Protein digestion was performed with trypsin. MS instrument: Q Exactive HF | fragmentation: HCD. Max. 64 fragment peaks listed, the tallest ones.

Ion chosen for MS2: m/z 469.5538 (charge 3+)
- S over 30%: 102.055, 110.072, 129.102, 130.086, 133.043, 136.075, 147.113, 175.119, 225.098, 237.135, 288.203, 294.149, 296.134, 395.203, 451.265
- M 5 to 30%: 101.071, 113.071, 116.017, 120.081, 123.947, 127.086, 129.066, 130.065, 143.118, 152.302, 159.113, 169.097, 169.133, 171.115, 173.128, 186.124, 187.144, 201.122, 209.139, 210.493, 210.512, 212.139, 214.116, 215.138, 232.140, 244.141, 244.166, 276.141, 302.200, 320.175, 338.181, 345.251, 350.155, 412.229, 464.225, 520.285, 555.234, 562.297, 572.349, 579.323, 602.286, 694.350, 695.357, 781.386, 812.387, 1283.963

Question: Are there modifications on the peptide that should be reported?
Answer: Yes, the peptide is modified: carbamidomethylation on C5.

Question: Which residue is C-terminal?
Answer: R, arginine.

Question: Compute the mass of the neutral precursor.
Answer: Neutral mass: 1405.640 Da; formula: (m/z − 1.00728) × 3.

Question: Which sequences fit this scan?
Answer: SHAVC(+57.02)ASDQYIR
Confidence: 0.99

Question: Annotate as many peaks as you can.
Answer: 101.071 immonium Q, 110.072 immonium H, 133.043 immonium C(cam), 136.075 immonium Y, 175.119 y1, 225.098 b2, 288.203 y2, 296.134 b3, 395.203 b4, 451.265 y3, 555.234 b5, 562.297 y4-NH3, 579.323 y4, 694.350 y5, 781.386 y6

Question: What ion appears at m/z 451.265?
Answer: The peak at m/z 451.265 is assigned to y3, which represents the last 3 residues (YIR), charge 1+.

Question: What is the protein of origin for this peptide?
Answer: Uncharacterized protein (PTTT1_LOCUS13695, A0A8J9SZR9), residues 11 to 22.